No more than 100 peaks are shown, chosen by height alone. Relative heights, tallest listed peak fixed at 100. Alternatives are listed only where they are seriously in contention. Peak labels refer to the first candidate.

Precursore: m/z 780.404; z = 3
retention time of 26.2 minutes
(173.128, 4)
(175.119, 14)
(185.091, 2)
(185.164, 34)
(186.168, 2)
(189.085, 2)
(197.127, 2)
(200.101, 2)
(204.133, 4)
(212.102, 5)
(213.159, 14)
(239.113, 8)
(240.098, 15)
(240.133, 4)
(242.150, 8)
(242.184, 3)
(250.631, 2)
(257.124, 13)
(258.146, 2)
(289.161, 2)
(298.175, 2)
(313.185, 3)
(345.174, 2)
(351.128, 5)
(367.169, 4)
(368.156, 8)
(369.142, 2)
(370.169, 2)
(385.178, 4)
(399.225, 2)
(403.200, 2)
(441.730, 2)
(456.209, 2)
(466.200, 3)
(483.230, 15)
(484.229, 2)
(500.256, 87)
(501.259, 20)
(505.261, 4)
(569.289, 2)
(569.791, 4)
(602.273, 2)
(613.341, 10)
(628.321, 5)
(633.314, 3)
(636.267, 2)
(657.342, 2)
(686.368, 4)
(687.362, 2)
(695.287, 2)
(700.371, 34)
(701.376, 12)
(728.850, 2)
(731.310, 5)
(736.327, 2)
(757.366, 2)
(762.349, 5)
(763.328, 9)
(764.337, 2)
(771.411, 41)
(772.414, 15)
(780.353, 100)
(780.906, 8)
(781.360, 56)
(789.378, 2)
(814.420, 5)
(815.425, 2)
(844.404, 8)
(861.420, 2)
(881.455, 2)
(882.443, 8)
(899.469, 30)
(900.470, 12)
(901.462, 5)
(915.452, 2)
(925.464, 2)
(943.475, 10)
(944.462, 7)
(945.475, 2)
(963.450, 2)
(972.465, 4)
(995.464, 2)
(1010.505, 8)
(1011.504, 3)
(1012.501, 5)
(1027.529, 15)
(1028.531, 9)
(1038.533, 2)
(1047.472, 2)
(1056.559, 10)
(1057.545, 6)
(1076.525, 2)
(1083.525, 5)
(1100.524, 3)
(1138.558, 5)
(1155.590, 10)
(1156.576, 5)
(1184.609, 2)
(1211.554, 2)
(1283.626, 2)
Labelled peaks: 175.119 = y1 +R, 289.161 = y2 +N, 403.200 = y3 +N, 500.256 = y4 +P, 250.631 = y4 2+, 613.341 = y5 +I, 700.371 = y6 +S, 771.411 = y7 +A, 899.469 = y8 +Q, 1027.529 = y9 +Q, 1155.590 = y10 +Q, 1283.626 = y11 +Q, 213.159 = b2 +LV, 686.368 = b6, 814.420 = b7 +Q, 943.475 = b8 +E, 1056.559 = b9 +I, 1184.609 = b10 +Q, 483.230 = y4-NH3, 881.455 = y8-H2O, 882.443 = y8-NH3, 441.730 = y8-NH3 2+, 1010.505 = y9-NH3, 505.261 = y9-H2O 2+, 1138.558 = y10-NH3, 569.289 = y10-H2O 2+, 569.791 = y10-NH3 2+, 633.314 = y11-H2O 2+, 925.464 = b8-H2O, 1038.533 = b9-H2O, 185.164 = a2, 200.101 = internal QA, 212.102 = internal PN, 240.133 = internal EK-H2O, 242.150 = internal IQ, 257.124 = internal QQ, 258.146 = internal EK, 298.175 = internal SIP, 345.174 = internal SEK, 186.168 = a2 13C, 484.229 = y4-NH3 13C, 501.259 = y4 13C, 701.376 = y6 13C, 772.414 = y7 13C, 815.425 = b7 13C, 900.470 = y8 13C, 1011.504 = y9-NH3 13C, 1028.531 = y9 13C
Peptide candidates:
- LVSEKEQEIQQQQASIPNNR [99%]
Monoisotopic mass: 2338.1877 Da
Matched intensity: 59%
Bond coverage: 15 of 19
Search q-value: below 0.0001
Organism: Phaeodactylum tricornutum
Precursor neutral mass: 2338.190 Da
Stretches of unproven order: L1-V2, S3-E6

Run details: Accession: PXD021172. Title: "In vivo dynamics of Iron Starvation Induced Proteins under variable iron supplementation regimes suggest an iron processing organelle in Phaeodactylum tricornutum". The biological material was derived from Phaeodactylum tricornutum. Recorded for this sample: material: cells. Proteins were proteolysed with trypsin. The instrument was Q Exactive Plus.